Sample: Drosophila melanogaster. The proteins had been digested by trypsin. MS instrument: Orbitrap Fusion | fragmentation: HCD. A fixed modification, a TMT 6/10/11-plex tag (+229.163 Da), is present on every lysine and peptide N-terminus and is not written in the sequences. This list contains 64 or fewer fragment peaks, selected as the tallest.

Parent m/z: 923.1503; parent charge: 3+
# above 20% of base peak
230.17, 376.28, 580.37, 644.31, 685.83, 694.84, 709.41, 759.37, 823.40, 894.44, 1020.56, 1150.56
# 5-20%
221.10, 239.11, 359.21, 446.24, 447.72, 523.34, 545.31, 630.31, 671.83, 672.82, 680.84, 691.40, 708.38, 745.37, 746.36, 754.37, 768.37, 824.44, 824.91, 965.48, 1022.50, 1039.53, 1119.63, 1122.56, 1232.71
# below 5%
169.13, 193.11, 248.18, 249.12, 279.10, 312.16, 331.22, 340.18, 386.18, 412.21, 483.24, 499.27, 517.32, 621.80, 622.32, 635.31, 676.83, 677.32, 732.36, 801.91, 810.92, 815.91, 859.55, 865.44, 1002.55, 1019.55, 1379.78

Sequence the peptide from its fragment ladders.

The precursor at m/z 923.1503, charge 3+, has a neutral mass of 2766.429 Da.

The y series goes from the C-terminus, and its starting value is water plus a proton (19.018):
y1 376.28: +357.26 = K(+229.16)
y2 523.34: +147.06 = F
y3 580.37: +57.03 = G
y4 709.41: +129.04 = E
y5 824.44: +115.03 = D
y7 1020.56: +196.12 = a gap that may be P + V (this step gives no order)
y8 1119.63: +99.07 = V
y9 1232.71: +113.08 = L/I
y10 1379.78: +147.07 = F
MH+ exceeds the last y ion by 1387.66, corresponding to a gap (residues unknown)

For the b series, read from the N-terminus and start from a proton (1.007):
b1 359.21: +358.20 = E with the terminal +229.16
b2 446.24: +87.03 = S
b3 545.31: +99.07 = V
b4 708.38: +163.07 = Y
b5 823.40: +115.02 = D
b6 894.44: +71.04 = A
b7 965.48: +71.04 = A
b8 1022.50: +57.02 = G
b9 1150.56: +128.06 = Q

The complement of y 1379.78 lies 238.10 from b 1150.56: a gap that may be H + T (this step gives no order)

Partial sequence: ESVYDAAGQ[238.10 Da]FLV[196.12 Da]DEGFK. Each L may be isoleucine.

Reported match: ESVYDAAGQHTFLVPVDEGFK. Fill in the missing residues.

The gap of 238.10 is HT, calculated 238.107.
The gap of 196.12 is PV, calculated 196.121.
Its calculated mass is 2766.427 Da, and the precursor gives 2766.429.

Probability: 99%
Explained peaks: y7 1020.56, b9 1150.56, b5 823.40, b11-18^2 685.83, b11^2 694.84, y4 709.41, b10^2 644.31, intact tag 230.17, y3 580.37, b12-18^2 759.37, b6 894.44, y1 376.28, b8 1022.50, b7 965.48, y8 1119.63, b12^2 768.37, y5 824.44, b3 545.31, b13^2 824.91, a9 1122.56, y2 523.34, b4 708.38, int(HT) 239.11, b1 359.21, b2 446.24, int(HT-18) 221.10, y9 1232.71, y4-18 691.40, b13-18^2 815.91, y10 1379.78, a3 517.32, y7-18 1002.55, b10-18^2 635.31, int(HTFL) 499.27, int(PVD) 312.16, b14-18^2 865.44, int(TF) 249.12, int(HTF) 386.18, a1 331.22, int(YD) 279.10